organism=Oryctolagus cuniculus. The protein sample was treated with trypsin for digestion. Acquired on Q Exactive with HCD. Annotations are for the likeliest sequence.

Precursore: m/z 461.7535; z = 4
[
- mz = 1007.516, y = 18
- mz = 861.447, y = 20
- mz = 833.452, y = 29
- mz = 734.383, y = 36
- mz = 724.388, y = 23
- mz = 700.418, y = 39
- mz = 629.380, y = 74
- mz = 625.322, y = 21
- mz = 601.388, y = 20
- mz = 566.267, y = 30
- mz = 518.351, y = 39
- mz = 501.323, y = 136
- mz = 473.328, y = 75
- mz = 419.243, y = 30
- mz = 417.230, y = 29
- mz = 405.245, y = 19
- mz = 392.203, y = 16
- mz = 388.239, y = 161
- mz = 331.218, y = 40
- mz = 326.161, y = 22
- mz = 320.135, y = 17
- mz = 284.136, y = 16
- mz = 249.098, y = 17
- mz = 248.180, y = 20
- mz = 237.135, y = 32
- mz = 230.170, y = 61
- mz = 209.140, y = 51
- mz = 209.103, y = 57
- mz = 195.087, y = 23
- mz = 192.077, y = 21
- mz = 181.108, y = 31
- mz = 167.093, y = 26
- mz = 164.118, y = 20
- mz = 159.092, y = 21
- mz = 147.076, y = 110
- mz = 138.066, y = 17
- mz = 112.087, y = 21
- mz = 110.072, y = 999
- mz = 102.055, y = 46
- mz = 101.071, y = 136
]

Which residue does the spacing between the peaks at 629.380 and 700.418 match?
Observed difference: 71.038. Matching residue: alanine (A). Residue mass: 71.037.

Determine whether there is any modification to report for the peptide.
Yes. To report: a TMT 6/10/11-plex tag on the N-terminus.

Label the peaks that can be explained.
101.071,Q immonium
110.072,H immonium
112.087,R-NH3 immonium
147.076,y1
159.092,W immonium
167.093,GH-CO internal
181.108,AH-CO internal
195.087,GH internal
209.103,AH internal
209.140,HV-CO internal
230.170,whole tag
237.135,HV internal
284.136,y2
331.218,b1
388.239,b2
419.243,b6++
473.328,a3
501.323,b3
566.267,y6
601.388,a4
629.380,b4
700.418,b5
1007.516,y9

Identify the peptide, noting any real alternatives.
(tmt)-TGLQAHVWRPGAGHQ, probability 99%

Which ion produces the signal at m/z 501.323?
mz=501.323; ion=b3; description=the first 3 residues (TGL), charge 1+

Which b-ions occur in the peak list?
b1, b2, b3, b4, b5 and b6.